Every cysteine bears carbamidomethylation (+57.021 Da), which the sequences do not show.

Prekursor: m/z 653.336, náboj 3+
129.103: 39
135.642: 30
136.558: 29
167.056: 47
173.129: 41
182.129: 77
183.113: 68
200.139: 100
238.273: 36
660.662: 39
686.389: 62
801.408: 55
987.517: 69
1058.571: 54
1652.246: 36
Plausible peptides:
1) QVTVDDNKASVDNTARPK, probability 0.60
Precursor neutral mass: 1956.986 Da
Assigned peaks: y_1-H2O 129.10, a_2 200.14, y_6 686.39, y_7 801.41, y_9 987.52, y_10 1058.57

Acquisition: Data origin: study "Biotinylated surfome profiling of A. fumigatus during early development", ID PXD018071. The sample was taken from Aspergillus fumigatus CEA10. Digestion: trypsin. Instrument: Q Exactive HF.